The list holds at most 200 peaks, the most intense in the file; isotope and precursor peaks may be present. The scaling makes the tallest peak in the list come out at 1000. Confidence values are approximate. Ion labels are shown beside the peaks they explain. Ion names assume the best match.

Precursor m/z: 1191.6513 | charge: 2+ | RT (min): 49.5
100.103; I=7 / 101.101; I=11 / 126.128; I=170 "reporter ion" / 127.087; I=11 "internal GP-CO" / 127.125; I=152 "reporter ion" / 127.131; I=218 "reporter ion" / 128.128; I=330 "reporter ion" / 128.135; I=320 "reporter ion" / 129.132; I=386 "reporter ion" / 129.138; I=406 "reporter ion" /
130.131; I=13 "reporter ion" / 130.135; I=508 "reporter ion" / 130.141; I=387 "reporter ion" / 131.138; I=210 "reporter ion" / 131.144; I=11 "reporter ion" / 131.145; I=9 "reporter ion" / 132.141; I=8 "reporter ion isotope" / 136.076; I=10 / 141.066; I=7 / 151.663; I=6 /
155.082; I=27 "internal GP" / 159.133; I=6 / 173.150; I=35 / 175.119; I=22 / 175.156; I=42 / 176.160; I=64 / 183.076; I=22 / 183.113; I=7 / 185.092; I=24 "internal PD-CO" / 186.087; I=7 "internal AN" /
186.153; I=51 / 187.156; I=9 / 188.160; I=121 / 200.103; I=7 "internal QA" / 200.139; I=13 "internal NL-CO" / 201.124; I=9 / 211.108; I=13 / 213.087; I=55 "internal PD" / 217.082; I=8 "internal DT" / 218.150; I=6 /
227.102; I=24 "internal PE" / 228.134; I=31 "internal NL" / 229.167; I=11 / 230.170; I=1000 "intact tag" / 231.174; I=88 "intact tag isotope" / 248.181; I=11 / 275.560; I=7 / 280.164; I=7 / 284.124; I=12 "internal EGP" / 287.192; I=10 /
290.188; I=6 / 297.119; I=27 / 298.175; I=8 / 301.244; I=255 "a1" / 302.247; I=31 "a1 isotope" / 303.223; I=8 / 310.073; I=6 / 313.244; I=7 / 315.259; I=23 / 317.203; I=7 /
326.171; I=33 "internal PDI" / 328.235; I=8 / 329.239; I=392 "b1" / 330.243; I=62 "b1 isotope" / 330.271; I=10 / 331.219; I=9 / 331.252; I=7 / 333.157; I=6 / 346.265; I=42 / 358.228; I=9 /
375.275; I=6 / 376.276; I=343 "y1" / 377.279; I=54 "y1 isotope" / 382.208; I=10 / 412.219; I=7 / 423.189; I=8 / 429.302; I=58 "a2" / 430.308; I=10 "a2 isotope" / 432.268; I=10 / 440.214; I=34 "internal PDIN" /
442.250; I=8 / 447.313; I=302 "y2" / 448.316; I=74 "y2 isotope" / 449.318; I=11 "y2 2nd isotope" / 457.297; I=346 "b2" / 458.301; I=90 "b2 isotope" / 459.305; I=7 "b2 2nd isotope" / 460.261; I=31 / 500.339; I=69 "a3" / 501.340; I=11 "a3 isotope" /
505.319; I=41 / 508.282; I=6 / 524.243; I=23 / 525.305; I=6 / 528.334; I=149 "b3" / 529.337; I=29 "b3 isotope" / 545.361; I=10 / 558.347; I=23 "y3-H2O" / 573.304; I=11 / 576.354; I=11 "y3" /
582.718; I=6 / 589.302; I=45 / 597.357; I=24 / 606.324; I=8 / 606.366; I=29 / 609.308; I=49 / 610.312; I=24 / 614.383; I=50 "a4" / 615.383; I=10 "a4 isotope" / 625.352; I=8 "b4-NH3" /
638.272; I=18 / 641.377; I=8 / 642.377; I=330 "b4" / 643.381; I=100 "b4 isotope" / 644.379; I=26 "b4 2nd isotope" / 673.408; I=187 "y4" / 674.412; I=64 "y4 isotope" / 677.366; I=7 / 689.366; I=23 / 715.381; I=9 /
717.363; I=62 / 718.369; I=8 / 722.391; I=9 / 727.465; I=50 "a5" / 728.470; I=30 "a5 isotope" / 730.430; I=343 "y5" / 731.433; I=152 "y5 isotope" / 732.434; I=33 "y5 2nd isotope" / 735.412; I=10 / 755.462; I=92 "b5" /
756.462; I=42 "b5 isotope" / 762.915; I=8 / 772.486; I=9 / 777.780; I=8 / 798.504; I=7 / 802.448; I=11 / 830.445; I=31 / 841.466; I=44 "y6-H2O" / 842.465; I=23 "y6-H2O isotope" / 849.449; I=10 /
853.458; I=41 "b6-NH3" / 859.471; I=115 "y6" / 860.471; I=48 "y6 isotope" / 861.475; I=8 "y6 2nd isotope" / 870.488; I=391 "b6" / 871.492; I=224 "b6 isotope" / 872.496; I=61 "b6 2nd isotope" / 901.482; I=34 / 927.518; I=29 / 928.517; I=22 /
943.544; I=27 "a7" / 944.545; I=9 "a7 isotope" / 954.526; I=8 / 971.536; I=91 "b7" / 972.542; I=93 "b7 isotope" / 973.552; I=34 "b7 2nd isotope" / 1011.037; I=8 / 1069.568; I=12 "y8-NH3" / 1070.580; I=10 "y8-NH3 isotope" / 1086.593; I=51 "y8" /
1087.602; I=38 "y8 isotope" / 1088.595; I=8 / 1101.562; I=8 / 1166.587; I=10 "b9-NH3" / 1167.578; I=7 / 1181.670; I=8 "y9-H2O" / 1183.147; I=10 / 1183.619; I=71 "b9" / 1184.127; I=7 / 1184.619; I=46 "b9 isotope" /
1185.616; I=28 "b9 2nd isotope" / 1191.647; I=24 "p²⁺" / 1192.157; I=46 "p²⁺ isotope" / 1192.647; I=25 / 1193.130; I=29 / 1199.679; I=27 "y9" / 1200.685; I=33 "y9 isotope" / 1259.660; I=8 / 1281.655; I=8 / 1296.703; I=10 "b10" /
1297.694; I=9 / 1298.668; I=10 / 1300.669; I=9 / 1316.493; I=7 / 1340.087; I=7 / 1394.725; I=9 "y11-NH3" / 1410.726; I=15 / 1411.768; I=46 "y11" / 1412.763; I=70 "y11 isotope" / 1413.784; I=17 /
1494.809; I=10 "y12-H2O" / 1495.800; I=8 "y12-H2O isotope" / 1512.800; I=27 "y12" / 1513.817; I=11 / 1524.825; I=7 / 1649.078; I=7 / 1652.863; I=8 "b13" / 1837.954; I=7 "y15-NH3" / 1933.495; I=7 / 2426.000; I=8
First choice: [+229.1629]-VQANLDTPDINIEGPEAK[+229.1629]
Probability: 0.99
Calculated mass: 2381.2844 Da | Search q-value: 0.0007 | Protein's organism: Mus musculus

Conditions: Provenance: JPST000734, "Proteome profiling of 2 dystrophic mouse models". organism=Mus musculus. Sample details: strain: C57BL/6 background; material: tibialis anterior muscle; health: mixed: healthy and Duchenne muscular dystrophy models; time: 80 weeks of age; multiplexed genotypes: wild type, mdx, mdx52 (3 mice each); fraction: IEF fraction 14. The peptides result from digestion with trypsin. MS2 spectra: HCD, acquired on Q Exactive.